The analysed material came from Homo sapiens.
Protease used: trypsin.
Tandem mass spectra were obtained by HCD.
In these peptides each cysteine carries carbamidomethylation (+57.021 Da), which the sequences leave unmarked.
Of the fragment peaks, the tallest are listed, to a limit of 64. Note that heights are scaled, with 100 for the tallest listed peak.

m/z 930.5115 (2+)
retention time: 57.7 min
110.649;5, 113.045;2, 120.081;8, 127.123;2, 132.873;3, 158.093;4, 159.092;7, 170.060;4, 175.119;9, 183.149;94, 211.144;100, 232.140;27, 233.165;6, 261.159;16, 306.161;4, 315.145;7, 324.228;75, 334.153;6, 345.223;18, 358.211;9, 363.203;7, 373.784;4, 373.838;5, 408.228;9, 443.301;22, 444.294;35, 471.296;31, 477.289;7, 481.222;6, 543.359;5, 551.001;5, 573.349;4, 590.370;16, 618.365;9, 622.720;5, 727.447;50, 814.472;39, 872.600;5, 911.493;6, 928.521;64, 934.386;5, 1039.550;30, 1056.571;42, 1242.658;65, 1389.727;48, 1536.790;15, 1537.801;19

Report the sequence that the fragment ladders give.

The precursor's neutral mass is 1859.008 Da, given m/z 930.5115 and charge 2+.

Reading from the C-terminal end, the y series starts at water plus a proton (19.018):
y1 175.119: +156.101 = R
y2 232.140: +57.021 = G
y3 345.223: +113.083 = L/I
y4 444.294: +99.071 = V
y5 543.359: +99.065 = V
y7 727.447: +184.088 = a gap that may be P + S (this step gives no order)
y8 814.472: +87.025 = S
y9 928.521: +114.049 = N
y10 1056.571: +128.050 = Q
y11 1242.658: +186.087 = W
y12 1389.727: +147.069 = F
y13 1536.790: +147.063 = F
Last y ion to MH+: 323.23 = an unassigned stretch

Take a proton (1.007) as the start and read the b series from the N-terminus:
b2 211.144: +210.137 = a gap that may be L/I + P (this step gives no order)
b3 324.228: +113.084 = L/I
b4 471.296: +147.068 = F
b5 618.365: +147.069 = F

These steps get as far as {210.137}LFFWQNS{184.088}VVLGR, leaving the gaps open. Any L could be I.

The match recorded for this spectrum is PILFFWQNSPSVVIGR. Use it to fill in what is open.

210.137 Da is PI, whose residues add up to 210.137.
184.088 Da is PS, whose residues add up to 184.085.
Calculated mass 1859.009 Da; observed 1859.008 Da.

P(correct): 0.99
Peak assignments: 175.119 is y1+, 232.140 is y2+, 345.223 is y3+, 444.294 is y4+, 543.359 is y5+, 727.447 is y7+, 814.472 is y8+, 928.521 is y9+, 1056.571 is y10+, 1242.658 is y11+, 1389.727 is y12+, 1536.790 is y13+, 211.144 is b2+, 324.228 is b3+, 471.296 is b4+, 618.365 is b5+, 158.093 is y1-NH3+, 911.493 is y9-NH3+, 1039.550 is y10-NH3+, 183.149 is a2+, 443.301 is a4+, 590.370 is a5+, 233.165 is LF-CO internal, 261.159 is LF internal, 306.161 is FW-CO internal, 315.145 is WQ internal, 334.153 is FW internal, 408.228 is LFF internal, 481.222 is FFW internal, 120.081 is immonium F, 159.092 is immonium W, 1537.801 is y13+ isotope